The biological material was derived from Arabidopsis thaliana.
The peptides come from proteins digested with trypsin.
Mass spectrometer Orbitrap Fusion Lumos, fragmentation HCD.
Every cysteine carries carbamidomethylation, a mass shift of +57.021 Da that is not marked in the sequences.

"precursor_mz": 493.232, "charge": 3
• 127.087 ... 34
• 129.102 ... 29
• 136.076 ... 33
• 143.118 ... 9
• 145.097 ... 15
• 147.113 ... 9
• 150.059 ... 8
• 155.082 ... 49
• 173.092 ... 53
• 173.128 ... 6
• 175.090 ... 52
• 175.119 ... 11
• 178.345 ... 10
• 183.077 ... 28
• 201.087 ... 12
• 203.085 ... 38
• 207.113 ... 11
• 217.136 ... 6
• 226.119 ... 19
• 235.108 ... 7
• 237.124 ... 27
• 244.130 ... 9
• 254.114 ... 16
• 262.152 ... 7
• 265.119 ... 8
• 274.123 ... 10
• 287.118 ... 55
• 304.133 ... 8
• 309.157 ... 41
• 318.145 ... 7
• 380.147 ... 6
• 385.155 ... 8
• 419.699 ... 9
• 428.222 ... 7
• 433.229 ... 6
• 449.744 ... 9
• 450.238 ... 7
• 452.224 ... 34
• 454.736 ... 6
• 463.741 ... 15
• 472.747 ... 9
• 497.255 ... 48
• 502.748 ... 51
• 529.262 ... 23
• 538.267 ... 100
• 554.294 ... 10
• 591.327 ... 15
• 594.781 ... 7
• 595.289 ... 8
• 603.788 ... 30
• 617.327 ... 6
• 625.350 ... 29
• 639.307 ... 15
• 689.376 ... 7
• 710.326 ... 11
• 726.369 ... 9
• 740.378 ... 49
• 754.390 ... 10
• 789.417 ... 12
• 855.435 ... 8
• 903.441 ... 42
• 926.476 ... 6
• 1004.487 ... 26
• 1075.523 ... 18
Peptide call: EAAMATYDKPIHM (99%)
Intensity explained: 65%
Backbone bonds with an ion: 10 of 12
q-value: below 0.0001
Precursor neutral mass: 1476.674 Da
Order taken from the database: E1-A2, P10-I11
Fragment assignments:
ion	m/z
Y immonium	136.08
y1	150.06
a2	173.09
int. AM-28	175.09
b2-18	183.08
b2	201.09
int. AM	203.09
int. TY-28	237.12
a3	244.13
b3-18	254.11
int. TY	265.12
int. AAM	274.12
y2	287.12
int. MAT	304.13
int. TYD	380.15
b4-18	385.16
y7^2	452.22
y4	497.26
y8^2	502.75
y9-18^2	529.26
y9^2	538.27
y10-18^2	594.78
y10^2	603.79
y5	625.35
y11^2	639.31
y6	740.38
y7	903.44
y8	1004.49
y9	1075.52